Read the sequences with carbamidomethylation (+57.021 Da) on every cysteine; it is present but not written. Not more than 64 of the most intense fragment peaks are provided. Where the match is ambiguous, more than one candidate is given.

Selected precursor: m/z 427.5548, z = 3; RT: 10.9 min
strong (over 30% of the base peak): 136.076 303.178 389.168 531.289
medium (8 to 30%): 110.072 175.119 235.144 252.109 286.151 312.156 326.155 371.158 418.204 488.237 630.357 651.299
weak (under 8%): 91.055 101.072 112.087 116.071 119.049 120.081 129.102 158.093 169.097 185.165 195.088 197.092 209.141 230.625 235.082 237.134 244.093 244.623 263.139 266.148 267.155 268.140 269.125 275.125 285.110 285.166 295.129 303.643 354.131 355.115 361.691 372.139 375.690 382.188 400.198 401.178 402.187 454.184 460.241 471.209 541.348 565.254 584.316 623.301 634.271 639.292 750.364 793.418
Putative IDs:
1. NHHVYVLDQR, confident, 99%
Modifications: none
Mass error: +0.3 ppm
Intensity explained: 88%
Backbone bonds with an ion: 8 of 9
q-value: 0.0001
Source protein: Hydrolase, alpha/beta fold family (MXAN_0201, Q1DFU0)
Neutral mass: 1279.643 Da
Fragment annotation: 101.072 Q immonium, 110.072 H immonium, 112.087 R-NH3 immonium, 136.076 Y immonium, 158.093 y1-NH3, 175.119 y1, 195.088 b3^2, 209.141 int HV-CO, 235.082 b2-NH3, 235.144 int VY-CO, 237.134 int HV, 244.093 int DQ, 244.623 b4^2, 252.109 b2, 263.139 int VY, 266.148 y4^2, 275.125 int HH, 285.166 y2-H2O, 286.151 y2-NH3, 303.178 y2, 326.155 b5^2, 371.158 b3-H2O, 372.139 b3-NH3, 375.690 b6^2, 389.168 b3, 400.198 y3-H2O, 401.178 y3-NH3, 418.204 y3, 460.241 a4, 471.209 b4-NH3, 488.237 b4, 531.289 y4, 623.301 a5, 630.357 y5, 634.271 b5-NH3, 651.299 b5, 750.364 b6, 793.418 y6

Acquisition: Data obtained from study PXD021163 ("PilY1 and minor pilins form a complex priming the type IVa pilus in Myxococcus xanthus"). Sample from Myxococcus xanthus DK 1622. Sample conditions: strain: DK1622 derivative. Cleavage enzyme: trypsin. Recorded on Q Exactive.